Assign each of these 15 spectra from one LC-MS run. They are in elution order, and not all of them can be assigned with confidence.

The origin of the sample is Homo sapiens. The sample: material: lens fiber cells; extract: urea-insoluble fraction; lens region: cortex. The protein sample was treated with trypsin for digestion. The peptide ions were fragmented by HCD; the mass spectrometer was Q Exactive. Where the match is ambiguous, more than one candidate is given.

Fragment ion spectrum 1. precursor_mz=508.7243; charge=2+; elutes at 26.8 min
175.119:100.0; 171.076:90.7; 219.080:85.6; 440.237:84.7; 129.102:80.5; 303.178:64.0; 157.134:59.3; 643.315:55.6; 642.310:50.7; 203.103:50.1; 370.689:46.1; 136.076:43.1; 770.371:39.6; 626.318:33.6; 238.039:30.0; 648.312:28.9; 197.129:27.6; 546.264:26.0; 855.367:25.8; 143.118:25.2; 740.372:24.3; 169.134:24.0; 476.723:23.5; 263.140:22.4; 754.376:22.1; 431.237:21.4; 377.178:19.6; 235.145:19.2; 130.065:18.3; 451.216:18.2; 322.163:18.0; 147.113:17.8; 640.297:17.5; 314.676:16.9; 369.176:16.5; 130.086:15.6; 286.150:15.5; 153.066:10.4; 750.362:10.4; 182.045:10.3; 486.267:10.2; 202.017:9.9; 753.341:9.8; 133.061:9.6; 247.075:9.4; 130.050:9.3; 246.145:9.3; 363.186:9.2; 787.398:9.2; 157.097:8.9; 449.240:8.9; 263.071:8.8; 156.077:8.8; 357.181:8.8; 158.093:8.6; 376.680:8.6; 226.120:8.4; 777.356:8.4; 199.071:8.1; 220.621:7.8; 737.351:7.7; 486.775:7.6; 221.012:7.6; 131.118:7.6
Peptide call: DMQW[+15.9949]HQR - 55%; DM[+15.9949]QWHQR - 20%
Observed mass: 1015.434 Da
Ion assignments for the first candidate:
y1: 175.119
y2: 303.178
y3: 440.237
y4: 642.310
y5: 770.371
b2: 247.075
y1-NH3: 158.093
y2-NH3: 286.150
y5-NH3: 753.341
y5-NH3^2: 377.178
a2: 219.080

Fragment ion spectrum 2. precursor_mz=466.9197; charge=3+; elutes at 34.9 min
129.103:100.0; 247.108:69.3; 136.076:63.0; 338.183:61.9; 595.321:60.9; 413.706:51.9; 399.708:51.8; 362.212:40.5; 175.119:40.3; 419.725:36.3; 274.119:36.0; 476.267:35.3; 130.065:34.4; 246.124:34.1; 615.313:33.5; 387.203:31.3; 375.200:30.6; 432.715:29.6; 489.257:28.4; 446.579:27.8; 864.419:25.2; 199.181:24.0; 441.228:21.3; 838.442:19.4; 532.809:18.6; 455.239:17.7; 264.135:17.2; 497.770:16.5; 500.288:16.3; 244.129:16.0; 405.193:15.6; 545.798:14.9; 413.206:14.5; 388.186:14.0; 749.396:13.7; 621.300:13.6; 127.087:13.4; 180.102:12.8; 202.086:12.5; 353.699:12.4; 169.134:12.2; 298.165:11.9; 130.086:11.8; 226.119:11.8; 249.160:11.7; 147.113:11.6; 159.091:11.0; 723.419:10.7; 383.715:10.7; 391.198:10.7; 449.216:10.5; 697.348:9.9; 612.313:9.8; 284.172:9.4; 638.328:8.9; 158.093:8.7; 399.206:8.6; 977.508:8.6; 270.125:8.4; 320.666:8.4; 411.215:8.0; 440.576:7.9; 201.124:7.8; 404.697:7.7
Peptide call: none found
Observed mass: 1397.737 Da

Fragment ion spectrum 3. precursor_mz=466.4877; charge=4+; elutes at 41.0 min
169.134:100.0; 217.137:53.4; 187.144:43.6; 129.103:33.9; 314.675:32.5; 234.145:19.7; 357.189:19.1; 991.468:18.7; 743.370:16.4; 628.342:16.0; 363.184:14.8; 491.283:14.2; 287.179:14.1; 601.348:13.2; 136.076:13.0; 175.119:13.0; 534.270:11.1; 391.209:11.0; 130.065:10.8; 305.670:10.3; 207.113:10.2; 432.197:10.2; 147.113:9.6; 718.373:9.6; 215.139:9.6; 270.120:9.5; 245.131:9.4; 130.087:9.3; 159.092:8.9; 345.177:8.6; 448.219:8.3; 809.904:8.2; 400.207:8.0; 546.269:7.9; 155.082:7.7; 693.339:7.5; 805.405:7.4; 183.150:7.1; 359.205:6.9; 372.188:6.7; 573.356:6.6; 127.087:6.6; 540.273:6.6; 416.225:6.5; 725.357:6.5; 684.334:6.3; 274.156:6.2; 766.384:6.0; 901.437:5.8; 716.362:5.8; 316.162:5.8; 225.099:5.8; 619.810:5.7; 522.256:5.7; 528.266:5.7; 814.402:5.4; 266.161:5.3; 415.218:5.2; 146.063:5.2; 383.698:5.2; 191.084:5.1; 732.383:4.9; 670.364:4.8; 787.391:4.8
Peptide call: unassigned
Observed mass: 1861.922 Da

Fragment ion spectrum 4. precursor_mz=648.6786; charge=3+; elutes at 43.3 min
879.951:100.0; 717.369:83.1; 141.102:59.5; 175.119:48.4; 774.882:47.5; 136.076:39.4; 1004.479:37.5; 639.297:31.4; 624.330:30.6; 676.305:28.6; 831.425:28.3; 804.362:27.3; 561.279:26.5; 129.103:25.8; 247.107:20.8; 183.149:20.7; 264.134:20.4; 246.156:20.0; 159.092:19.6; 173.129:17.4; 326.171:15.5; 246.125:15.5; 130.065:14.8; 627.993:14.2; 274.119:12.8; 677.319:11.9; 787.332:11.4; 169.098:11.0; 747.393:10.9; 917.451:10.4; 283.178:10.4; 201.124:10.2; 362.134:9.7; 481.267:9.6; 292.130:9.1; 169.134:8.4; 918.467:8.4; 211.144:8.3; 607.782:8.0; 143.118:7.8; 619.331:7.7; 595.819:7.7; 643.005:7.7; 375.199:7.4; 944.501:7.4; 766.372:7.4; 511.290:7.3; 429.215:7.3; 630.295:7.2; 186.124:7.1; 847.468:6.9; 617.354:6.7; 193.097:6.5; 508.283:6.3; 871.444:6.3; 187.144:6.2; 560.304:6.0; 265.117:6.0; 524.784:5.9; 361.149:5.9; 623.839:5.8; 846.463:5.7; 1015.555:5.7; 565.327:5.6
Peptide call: none found
Observed mass: 1943.014 Da

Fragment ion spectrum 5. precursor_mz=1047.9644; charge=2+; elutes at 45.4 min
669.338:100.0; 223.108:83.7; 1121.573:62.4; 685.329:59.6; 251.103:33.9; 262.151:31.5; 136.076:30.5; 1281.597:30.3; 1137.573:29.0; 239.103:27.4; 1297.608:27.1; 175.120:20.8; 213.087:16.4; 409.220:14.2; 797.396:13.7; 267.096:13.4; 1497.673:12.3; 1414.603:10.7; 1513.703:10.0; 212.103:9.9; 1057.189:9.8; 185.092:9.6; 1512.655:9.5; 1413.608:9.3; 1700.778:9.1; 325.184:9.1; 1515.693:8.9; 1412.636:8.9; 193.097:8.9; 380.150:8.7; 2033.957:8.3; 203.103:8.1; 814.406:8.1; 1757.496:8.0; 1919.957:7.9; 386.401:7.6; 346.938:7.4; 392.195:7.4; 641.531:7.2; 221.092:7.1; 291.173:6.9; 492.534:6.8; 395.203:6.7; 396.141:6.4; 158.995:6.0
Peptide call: SYETTTDC[+57.0215]P[+15.9949]NLQPYFSR - 70%
Observed mass: 2093.914 Da
Ion assignments:
y1: 175.120
y2: 262.151
y3: 409.220
y5: 669.338
y6: 797.396
y9: 1137.573
y10: 1297.608
y11: 1412.636
y12: 1513.703
b2: 251.103
b3: 380.150
y3-NH3: 392.195
a2: 223.108
TT-H2O internal: 185.092
TT internal: 203.103
Imm-Y: 136.076

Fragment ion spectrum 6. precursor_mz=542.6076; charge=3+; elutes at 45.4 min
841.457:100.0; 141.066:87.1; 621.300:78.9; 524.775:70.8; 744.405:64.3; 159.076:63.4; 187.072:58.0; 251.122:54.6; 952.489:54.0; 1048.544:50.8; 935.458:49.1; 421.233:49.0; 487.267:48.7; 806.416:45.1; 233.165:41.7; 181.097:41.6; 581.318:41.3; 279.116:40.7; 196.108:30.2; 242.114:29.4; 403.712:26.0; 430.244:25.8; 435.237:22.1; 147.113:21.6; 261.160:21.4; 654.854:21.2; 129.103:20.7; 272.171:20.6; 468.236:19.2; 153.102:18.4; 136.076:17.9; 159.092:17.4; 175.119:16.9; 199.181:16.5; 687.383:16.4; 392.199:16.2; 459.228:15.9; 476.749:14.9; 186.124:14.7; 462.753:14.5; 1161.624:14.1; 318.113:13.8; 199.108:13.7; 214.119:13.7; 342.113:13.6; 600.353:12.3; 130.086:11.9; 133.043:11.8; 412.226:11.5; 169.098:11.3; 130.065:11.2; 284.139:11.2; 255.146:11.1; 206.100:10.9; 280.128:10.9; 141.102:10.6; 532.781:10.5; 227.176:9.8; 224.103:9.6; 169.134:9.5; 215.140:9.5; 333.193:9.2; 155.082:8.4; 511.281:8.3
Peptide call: GEMFILEK[+57.0215]GEYPR - 75%
Observed mass: 1624.801 Da
Ion assignments:
y1: 175.119
y2: 272.171
y3: 435.237
y5: 621.300
y6: 806.416
y6^2: 403.712
y7: 935.458
y7^2: 468.236
y8: 1048.544
y8^2: 524.775
y9: 1161.624
y9^2: 581.318
y10^2: 654.854
b2: 187.072
b3: 318.113
y2-NH3: 255.146
y7-H2O^2: 459.228
a2: 159.076
MFI internal: 392.199
Imm-Y: 136.076

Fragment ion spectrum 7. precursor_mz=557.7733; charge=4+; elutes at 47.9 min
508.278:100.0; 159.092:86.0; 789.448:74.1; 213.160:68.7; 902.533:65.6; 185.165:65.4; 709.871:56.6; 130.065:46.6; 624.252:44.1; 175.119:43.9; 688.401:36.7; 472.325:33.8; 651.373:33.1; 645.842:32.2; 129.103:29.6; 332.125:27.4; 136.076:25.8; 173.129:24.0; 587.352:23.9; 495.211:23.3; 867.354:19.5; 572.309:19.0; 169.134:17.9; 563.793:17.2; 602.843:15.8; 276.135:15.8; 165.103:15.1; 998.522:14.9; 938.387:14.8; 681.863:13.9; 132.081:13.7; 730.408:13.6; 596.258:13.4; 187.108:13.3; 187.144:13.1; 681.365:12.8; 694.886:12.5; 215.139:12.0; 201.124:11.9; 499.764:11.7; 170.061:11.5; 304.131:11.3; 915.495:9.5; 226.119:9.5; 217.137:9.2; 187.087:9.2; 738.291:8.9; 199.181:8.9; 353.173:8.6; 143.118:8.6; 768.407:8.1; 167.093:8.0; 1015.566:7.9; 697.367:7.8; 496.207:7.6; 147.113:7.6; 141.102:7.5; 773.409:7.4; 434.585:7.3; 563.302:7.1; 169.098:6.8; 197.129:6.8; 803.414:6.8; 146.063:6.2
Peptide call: [+57.0215]-HWNEWGAFQPQMQSLRR - 60%; H[+57.0215]WNEWGAFQPQMQSLRR - 10%
Observed mass: 2227.064 Da
Ion assignments for the first candidate:
y1: 175.119
y8^2: 508.278
y9^2: 572.309
y10^2: 645.842
y11^2: 681.365
y12^2: 709.871
b3: 495.211
b4: 624.252
b6: 867.354
b7: 938.387
y6-NH3: 773.409
y8-NH3: 998.522
y8-NH3^2: 499.764
y9-H2O^2: 563.302
y9-NH3^2: 563.793
a1: 167.093
a2: 353.173
a4: 596.258
GAF internal: 276.135
Imm-W: 159.092
y11^2 isotope: 681.863

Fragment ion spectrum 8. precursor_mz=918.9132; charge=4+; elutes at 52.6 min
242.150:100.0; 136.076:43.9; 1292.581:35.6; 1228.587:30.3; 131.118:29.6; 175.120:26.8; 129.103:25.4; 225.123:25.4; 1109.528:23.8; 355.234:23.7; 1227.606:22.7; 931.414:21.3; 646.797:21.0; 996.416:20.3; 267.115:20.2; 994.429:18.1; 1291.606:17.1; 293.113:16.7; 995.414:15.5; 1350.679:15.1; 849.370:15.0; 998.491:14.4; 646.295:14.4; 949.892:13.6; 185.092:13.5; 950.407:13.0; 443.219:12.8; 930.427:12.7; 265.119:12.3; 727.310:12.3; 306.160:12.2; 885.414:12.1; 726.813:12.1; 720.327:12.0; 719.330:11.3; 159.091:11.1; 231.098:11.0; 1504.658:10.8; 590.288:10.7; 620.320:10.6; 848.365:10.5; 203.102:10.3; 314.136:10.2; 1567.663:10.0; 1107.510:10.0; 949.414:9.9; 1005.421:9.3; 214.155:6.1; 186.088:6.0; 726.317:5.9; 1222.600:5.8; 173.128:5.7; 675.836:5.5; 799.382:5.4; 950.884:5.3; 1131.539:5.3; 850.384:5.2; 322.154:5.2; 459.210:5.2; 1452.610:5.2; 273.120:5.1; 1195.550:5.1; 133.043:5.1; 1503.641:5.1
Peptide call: IQIFEKGDFSGQMYETTEDC[+57.0215]PSIM[+15.9949]EQFHMR isolated at M+2 - 90%
Share of listed intensity explained: 47%
Protein match: Gamma-crystallin S (CRYGS, P22914)
Observed mass: 3671.624 Da (M+2 peak)
Ion assignments:
y1: 175.120
y2: 306.160
y3: 443.219
y4: 590.288
y7: 994.429
y8: 1107.510
y10: 1291.606
y10^2: 646.295
y11^2: 726.317
y13^2: 848.365
y15^2: 949.414
b2: 242.150
b3: 355.234
b11: 1222.600
b12: 1350.679
b12^2: 675.836
y7-CH4SO: 930.427
y16-NH3^2: 1005.421
b2-NH3: 225.123
a2: 214.155
SGQ internal: 273.120
Imm-C(cam): 133.043
Imm-Y: 136.076
y10^2 isotope: 646.797
y11^2 isotope: 726.813
y11^2 2nd isotope: 727.310

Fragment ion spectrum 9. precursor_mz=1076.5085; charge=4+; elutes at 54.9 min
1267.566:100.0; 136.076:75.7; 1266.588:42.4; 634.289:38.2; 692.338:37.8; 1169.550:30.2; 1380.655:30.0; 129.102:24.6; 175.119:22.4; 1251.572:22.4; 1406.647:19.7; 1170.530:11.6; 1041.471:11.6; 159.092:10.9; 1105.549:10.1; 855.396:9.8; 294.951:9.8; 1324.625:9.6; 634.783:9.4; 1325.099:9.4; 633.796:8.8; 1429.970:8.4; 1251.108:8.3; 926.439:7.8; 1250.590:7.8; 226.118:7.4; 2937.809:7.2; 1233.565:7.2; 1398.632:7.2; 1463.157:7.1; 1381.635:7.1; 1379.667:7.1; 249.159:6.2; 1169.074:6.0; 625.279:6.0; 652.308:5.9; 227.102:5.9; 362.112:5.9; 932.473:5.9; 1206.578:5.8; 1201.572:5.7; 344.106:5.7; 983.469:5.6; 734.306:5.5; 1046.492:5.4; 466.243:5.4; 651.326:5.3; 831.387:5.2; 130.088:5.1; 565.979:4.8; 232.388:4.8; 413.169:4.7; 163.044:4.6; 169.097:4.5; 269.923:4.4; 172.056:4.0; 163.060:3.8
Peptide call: C[+57.0215]NSIKVEGGTWAVYERPNFAGYM[+15.9949]YILPQ[+0.9840]GEYPEYQR - 35%
Observed mass: 4302.005 Da
Ion assignments:
y1: 175.119
y3: 466.243
y5: 692.338
y6: 855.396
y8: 1041.471
y10: 1267.566
y10^2: 634.289
y11: 1380.655
y35^3: 1381.635
b3: 362.112
b7: 831.387
b10: 1046.492
b12^2: 652.308
b21^2: 1169.074
b22^2: 1250.590
y10-H2O^2: 625.279
y19-H2O^2: 1169.550
b3-H2O: 344.106
PQ[+0.9840] internal: 227.102
PQ[+0.9840]GE internal: 413.169
Imm-Y: 136.076
Imm-W: 159.092

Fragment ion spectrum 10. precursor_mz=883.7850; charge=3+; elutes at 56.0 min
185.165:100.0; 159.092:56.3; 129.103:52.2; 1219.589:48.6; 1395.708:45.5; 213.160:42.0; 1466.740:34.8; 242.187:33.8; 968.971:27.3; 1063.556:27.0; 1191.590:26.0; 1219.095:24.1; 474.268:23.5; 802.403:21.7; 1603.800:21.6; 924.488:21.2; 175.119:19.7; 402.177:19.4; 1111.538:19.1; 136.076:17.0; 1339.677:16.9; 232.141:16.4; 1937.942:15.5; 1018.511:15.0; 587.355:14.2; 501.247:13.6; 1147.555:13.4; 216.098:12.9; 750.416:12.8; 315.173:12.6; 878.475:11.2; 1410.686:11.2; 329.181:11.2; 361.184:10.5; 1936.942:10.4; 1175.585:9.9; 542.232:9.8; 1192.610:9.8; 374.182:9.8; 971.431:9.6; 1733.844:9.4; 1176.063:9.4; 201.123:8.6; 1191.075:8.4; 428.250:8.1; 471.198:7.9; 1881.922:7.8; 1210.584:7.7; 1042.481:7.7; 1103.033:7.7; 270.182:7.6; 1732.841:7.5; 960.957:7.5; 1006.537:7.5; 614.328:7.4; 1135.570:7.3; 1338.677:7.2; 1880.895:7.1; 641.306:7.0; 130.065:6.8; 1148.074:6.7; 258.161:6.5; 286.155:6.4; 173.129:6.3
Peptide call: VLSGAWVGFEHAGFQGQQYILE[+57.0215]R - 75%
Observed mass: 2648.333 Da
Ion assignments:
y1: 175.119
y2: 361.184
y3: 474.268
y4: 587.355
y5: 750.416
y6: 878.475
y7: 1006.537
y8: 1063.556
y10: 1338.677
y11: 1395.708
y12: 1466.740
y13: 1603.800
y13^2: 802.403
y14: 1732.841
y16: 1936.942
y16^2: 968.971
y17^2: 1018.511
y18^2: 1111.538
y20^2: 1175.585
y21^2: 1219.095
b2: 213.160
b5: 428.250
b6: 614.328
y18-NH3^2: 1103.033
y21-NH3^2: 1210.584
b18-H2O: 1881.922
a2: 185.165
LS-CO internal: 173.129
LS internal: 201.123
SGA internal: 216.098
WV-CO internal: 258.161
WV internal: 286.155
LSGA internal: 329.181
SGAW internal: 402.177
GFEH internal: 471.198
Imm-Y: 136.076
Imm-W: 159.092
y21^2 isotope: 1219.589
y14 isotope: 1733.844
y16 isotope: 1937.942

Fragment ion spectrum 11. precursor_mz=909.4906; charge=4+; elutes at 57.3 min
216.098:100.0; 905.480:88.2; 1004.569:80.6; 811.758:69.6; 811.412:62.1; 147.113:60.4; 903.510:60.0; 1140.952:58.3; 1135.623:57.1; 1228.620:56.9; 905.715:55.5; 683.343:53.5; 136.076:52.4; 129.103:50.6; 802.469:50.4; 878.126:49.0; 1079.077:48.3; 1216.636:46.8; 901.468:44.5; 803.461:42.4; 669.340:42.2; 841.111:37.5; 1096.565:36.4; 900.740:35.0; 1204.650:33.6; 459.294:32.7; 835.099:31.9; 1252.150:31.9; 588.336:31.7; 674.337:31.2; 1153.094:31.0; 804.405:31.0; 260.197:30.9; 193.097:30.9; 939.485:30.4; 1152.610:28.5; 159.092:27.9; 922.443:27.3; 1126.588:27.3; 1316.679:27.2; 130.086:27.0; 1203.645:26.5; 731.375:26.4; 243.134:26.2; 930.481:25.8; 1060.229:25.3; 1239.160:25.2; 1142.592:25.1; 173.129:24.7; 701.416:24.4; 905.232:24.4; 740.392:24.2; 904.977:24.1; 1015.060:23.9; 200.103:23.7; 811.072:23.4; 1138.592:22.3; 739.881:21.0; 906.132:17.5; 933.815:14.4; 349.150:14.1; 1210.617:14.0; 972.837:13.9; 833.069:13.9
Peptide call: SQLEEGREVLSHLQ[+0.9840]AQRVELQAQTTTLEQAIK - 75%; SQLEEGREVLSHLQAQ[+0.9840]RVELQAQTTTLEQAIK - 20%
Protein match: Filensin (BFSP1, Q12934)
Observed mass: 3633.933 Da
Ion assignments for the first candidate:
y1: 147.113
y2: 260.197
y4: 459.294
y5: 588.336
y6: 701.416
y7: 802.469
y8: 903.510
y9: 1004.569
y19^2: 1079.077
y20^2: 1135.623
b2: 216.098
b11: 1228.620
b12^2: 683.343
b13^2: 739.881
b14^2: 804.405
b20^2: 1152.610
b21^2: 1216.636
b22^2: 1252.150
b22^3: 835.099
y1-H2O: 129.103
y1-NH3: 130.086
y22-NH3^2: 1239.160
b11-H2O: 1210.617
b12-H2O^2: 674.337
b13-NH3^2: 731.375
precursor-H2O^4: 904.977
precursor-NH3^4: 905.232
AQ internal: 200.103
LE internal: 243.134
precursor-NH3^4 isotope: 905.480

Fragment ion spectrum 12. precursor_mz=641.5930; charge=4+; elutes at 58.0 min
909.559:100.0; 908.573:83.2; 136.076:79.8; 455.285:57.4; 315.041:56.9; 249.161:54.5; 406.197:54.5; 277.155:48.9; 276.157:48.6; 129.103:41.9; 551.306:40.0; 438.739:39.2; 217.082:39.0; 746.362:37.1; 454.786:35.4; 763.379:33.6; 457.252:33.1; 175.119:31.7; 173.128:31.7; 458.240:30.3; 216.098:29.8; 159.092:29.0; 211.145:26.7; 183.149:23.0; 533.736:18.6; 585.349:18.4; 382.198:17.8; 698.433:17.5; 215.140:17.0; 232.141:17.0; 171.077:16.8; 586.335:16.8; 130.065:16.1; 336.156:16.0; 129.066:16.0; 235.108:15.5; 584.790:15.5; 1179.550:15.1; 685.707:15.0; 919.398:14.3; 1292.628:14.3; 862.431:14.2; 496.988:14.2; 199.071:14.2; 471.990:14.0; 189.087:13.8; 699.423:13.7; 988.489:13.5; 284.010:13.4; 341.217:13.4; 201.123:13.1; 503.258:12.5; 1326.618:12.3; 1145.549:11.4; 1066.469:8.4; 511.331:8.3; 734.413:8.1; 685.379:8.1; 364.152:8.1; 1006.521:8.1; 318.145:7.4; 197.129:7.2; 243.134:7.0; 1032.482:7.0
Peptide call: TN[+0.9840]FFGTRDVC[+57.0215]TELLPLIKPQGR - 80%
Observed mass: 2562.343 Da
Ion assignments:
y1: 175.119
y2: 232.141
y4: 457.252
y5: 585.349
y6: 698.433
y8: 908.573
y8^2: 454.786
y9^2: 511.331
b2: 217.082
b3: 364.152
b2-H2O: 199.071
a2: 189.087
a3: 336.156

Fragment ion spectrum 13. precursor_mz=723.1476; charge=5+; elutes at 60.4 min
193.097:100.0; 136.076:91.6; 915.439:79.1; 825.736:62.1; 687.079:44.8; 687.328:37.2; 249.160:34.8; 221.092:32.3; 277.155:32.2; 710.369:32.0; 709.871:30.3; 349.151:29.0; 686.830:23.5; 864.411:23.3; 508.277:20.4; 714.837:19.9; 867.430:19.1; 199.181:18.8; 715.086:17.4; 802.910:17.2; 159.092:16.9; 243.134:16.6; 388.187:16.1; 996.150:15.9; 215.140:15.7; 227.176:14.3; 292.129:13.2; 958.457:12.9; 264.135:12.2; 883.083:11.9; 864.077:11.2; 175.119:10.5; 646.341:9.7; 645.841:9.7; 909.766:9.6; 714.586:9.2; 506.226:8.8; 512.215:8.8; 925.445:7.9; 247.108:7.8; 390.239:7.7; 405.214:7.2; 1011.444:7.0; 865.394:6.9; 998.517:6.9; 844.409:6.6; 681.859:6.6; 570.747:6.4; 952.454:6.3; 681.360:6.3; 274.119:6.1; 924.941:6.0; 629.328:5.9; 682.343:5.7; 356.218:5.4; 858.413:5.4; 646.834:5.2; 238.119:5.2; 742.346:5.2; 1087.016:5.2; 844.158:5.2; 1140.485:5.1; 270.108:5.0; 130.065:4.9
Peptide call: GYQYLLEPGDFRHWN[+0.9840]EWGAFQPQMQSLRR isolated at M+1 - 75%
Observed mass: 3610.702 Da (M+1 peak)
Ion assignments:
y1: 175.119
y8^2: 508.277
y10^2: 645.841
y11^2: 681.360
y12^2: 709.871
y13^2: 802.910
y15^2: 924.941
y19^3: 825.736
y20^3: 864.077
y21^3: 883.083
y22^3: 915.439
y23^3: 958.457
y24^3: 996.150
b2: 221.092
b3: 349.151
b4: 512.215
b7: 867.430
y8-NH3: 998.517
a2: 193.097
LL-CO internal: 199.181
LE-CO internal: 215.140
LL internal: 227.176
LE internal: 243.134
YL-CO internal: 249.160
YQ-CO internal: 264.135
PGD internal: 270.108
YL internal: 277.155
YQ internal: 292.129
LLE internal: 356.218
YLL internal: 390.239
QYL internal: 405.214
Imm-Y: 136.076
Imm-W: 159.092
y10^2 isotope: 646.341
y11^2 isotope: 681.859
y12^2 isotope: 710.369
y20^3 isotope: 864.411
y15^2 isotope: 925.445

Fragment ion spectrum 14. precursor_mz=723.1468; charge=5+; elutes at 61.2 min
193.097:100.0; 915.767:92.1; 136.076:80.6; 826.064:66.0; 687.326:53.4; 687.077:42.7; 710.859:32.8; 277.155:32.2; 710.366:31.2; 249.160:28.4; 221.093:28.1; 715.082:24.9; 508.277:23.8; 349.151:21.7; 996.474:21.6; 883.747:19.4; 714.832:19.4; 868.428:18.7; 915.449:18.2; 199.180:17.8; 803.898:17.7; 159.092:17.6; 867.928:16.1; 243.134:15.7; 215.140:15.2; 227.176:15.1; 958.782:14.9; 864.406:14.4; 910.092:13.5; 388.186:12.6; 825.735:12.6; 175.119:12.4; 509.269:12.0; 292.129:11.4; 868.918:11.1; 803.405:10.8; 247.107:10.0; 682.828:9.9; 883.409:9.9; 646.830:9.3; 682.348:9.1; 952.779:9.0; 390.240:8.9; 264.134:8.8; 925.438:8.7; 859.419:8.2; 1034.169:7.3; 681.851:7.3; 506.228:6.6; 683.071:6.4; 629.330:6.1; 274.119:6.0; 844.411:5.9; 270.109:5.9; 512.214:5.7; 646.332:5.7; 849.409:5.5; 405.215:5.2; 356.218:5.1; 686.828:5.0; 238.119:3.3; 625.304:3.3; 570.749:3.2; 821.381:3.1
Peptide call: GYQYLLEPGDFRHWN[+0.9840]EWGAFQ[+0.9840]PQMQSLRR - 85%; GYQYLLEPGDFRHWN[+0.9840]EWGAFQPQ[+0.9840]MQSLRR - 5%; GYQYLLEPGDFRHWN[+0.9840]EWGAFQPQMQ[+0.9840]SLRR - 5%
Share of listed intensity explained: 70%
Protein match: Beta-crystallin B1 (CRYBB1, P53674)
Observed mass: 3610.698 Da
Ion assignments for the first candidate:
y1: 175.119
y8^2: 508.277
y10^2: 646.332
y11^2: 681.851
y12^2: 710.366
y13^2: 803.405
y14^2: 867.928
y15^2: 925.438
y19^3: 826.064
y20^3: 864.406
y21^3: 883.409
y22^3: 915.767
y23^3: 958.782
y24^3: 996.474
y25^3: 1034.169
b2: 221.093
b3: 349.151
b4: 512.214
b5: 625.304
y14-NH3^2: 859.419
b7-H2O: 849.409
a2: 193.097
LL-CO internal: 199.180
LE-CO internal: 215.140
LL internal: 227.176
LE internal: 243.134
YL-CO internal: 249.160
YQ-CO internal: 264.134
PGD internal: 270.109
YL internal: 277.155
YQ internal: 292.129
LLE internal: 356.218
YLL internal: 390.240
QYL internal: 405.215
Imm-Y: 136.076
Imm-W: 159.092
y11^2 isotope: 682.348
y14^2 isotope: 868.428
y21^3 isotope: 883.747

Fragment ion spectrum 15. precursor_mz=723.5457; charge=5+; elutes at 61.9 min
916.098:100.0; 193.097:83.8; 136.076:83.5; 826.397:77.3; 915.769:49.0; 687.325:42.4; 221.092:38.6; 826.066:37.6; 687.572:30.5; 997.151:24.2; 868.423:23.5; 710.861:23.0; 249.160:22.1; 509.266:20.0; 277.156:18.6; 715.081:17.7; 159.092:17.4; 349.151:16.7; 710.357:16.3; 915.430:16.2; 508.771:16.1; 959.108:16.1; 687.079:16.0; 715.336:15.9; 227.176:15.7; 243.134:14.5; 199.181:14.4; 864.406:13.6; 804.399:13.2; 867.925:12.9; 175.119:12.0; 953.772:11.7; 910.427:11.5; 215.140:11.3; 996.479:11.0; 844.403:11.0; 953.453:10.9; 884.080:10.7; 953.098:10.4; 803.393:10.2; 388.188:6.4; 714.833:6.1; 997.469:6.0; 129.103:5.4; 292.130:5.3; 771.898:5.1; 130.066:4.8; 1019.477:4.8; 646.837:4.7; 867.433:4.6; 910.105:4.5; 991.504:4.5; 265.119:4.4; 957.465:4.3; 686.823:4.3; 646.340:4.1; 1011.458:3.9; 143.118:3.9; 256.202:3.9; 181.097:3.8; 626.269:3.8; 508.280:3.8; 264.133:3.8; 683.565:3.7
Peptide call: not identified
Observed mass: 3612.692 Da